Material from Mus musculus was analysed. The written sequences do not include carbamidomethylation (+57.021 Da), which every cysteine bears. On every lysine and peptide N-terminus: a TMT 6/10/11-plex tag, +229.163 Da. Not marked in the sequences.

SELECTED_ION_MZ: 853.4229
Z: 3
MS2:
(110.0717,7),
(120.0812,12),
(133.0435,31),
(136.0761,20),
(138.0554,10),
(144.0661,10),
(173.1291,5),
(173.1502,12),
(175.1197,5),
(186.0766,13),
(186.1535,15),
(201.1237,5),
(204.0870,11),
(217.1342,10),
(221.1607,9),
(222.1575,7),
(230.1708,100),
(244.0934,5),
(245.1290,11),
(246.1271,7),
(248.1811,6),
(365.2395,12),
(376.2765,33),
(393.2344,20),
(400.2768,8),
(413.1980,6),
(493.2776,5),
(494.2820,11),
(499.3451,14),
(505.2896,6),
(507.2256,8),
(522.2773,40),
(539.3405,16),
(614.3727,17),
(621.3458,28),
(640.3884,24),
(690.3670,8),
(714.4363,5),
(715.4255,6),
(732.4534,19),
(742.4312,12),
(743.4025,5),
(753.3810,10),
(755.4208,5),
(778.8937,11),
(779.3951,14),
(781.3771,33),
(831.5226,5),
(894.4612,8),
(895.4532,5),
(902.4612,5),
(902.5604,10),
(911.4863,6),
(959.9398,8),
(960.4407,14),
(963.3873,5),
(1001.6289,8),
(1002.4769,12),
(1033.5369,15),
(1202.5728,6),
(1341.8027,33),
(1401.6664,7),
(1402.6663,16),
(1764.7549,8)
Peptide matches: {"YEVCIRPFFN[+0.9840]SCDTYK": "confident"}
Elemental formula: C110[13C]8H174N24[15N]2O33S2
Mass error: +3.2 ppm
Bonds covered: 10 of 15
Protein match: Testican-2 (Spock2, Q9ER58)
Protein positions: 277-292
Neutral mass: 2557.247 Da
Annotated peaks:
120.0812 → imm. F
133.0435 → imm. C(cam)
136.0761 → imm. Y
230.1708 → cleaved tag
365.2395 → a(1)
376.2765 → y(1)
393.2344 → b(1)
494.2820 → a(2)
507.2256 → int(PFFN[+0.9840])
522.2773 → b(2)
539.3405 → y(2)
621.3458 → b(3)
640.3884 → y(3)
753.3810 → a(4)
755.4208 → y(4)
778.8937 → b(10)^2+
779.3951 → b(10)^2+ isotope
781.3771 → b(4)
894.4612 → b(5)
895.4532 → b(5) isotope
959.9398 → b(13)^2+
960.4407 → b(13)^2+ isotope
1002.4769 → y(6)
1033.5369 → b(6)-NH3